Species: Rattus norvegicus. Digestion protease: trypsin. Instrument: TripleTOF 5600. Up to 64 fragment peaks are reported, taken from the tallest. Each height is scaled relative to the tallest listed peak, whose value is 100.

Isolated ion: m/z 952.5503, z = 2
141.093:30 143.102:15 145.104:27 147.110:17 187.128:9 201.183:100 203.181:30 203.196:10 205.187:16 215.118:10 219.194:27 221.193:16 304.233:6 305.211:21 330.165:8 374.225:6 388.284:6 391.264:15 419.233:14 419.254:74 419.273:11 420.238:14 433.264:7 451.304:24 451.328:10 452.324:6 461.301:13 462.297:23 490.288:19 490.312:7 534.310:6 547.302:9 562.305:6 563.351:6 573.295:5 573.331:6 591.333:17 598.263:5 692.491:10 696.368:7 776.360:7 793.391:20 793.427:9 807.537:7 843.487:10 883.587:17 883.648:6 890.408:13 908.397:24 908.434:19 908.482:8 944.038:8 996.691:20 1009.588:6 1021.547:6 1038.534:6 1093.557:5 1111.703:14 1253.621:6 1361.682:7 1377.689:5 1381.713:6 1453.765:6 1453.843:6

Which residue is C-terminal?
It is lysine (K).

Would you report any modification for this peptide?
Yes. Mods: an iTRAQ 8-plex tag on the N-terminus, an iTRAQ 8-plex tag on K8 and an iTRAQ 8-plex tag on K9.

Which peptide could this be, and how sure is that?
[+304.2054]-NATSDDIK[+304.2054]K[+304.2054] [98%]

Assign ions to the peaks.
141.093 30 ?
143.102 15 ?
145.104 27 ?
147.110 17 ?
187.128 9 ?
201.183 100 ?
203.181 30 ?
203.196 10 ?
205.187 16 ?
215.118 10 ?
219.194 27 ?
221.193 16 ?
304.233 6 ?
305.211 21 whole tag
330.165 8 ?
374.225 6 ?
388.284 6 ?
391.264 15 ?
419.233 14 ?
419.254 74 b1
419.273 11 ?
420.238 14 ?
433.264 7 ?
451.304 24 ?
451.328 10 ?
452.324 6 ?
461.301 13 ?
462.297 23 a2
490.288 19 b2
490.312 7 ?
534.310 6 ?
547.302 9 ?
562.305 6 ?
563.351 6 ?
573.295 5 ?
573.331 6 ?
591.333 17 b3
598.263 5 ?
692.491 10 ?
696.368 7 ?
776.360 7 b5-17
793.391 20 b5
793.427 9 ?
807.537 7 ?
843.487 10 ?
883.587 17 ?
883.648 6 ?
890.408 13 b6-18
908.397 24 ?
908.434 19 ?
908.482 8 ?
944.038 8 precursor-17^2
996.691 20 y3
1009.588 6 ?
1021.547 6 ?
1038.534 6 ?
1093.557 5 ?
1111.703 14 ?
1253.621 6 ?
1361.682 7 ?
1377.689 5 ?
1381.713 6 ?
1453.765 6 ?
1453.843 6 ?

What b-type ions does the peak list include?
b1, b2, b3 and b5.

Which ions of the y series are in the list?
y3.

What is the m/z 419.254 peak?
m/z 419.254 is b1: the first residue (N), charge 1+.

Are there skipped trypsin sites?
missed=1; after K8.